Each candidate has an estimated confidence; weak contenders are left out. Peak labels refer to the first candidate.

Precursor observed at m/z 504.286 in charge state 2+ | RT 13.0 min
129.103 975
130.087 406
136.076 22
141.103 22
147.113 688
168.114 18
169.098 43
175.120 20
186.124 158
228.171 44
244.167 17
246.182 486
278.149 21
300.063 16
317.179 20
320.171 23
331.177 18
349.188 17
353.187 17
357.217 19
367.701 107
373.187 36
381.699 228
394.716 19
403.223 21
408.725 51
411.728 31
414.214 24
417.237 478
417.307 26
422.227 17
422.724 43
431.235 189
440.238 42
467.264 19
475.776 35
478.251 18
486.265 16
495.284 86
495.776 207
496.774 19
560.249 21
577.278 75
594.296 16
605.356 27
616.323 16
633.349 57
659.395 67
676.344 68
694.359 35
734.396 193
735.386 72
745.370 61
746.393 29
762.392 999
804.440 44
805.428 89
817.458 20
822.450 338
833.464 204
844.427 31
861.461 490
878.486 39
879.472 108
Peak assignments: y1 +K 147.113 | y2 +V 246.182 | y6 822.450 | y6++ 411.728 | y7++ +K 475.776 | b2 +GK 186.124 | b3 +Y 349.188 | b5 +RQ 633.349 | b5++ 317.179 | b6 +E 762.392 | b6++ 381.699 | b7 +V 861.461 | b7++ 431.235 | y1-H2O 129.103 | y1-NH3 130.087 | y2-H2O 228.171 | y3-H2O 357.217 | y6-H2O 804.440 | y6-NH3 805.428 | y7-NH3++ 467.264 | b2-H2O 168.114 | b2-NH3 169.098 | b3-H2O 331.177 | b5-NH3 616.323 | b6-NH3 745.370 | b6-NH3++ 373.187 | b7-NH3 844.427 | b7-H2O++ 422.227 | b7-NH3++ 422.724 | a5 605.356 | a6 734.396 | a7 833.464 | p-H2O++ 495.284 | p-NH3++ 495.776 | int(YR) 320.171 | int(RQE) 414.214 | int(YRQE) 577.278 | imm. Y 136.076
Proposed peptide: GKYRQEVK
How sure: high, 99%
Share of listed intensity explained: 82%
Backbone bonds with an ion: 6 of 7
Precursor neutral mass: 1006.557 Da
Order not shown by the fragments: R4-Q5

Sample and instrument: Organism of origin: Dicentrarchus labrax. The study characterises the serum proteome of European sea bass by shotgun proteomics and compares serum from fish vaccinated against red-spotted grouper nervous necrosis nodavirus (RGNNV) with serum from unvaccinated fish. Protease: trypsin. Measured on Orbitrap Exploris 480.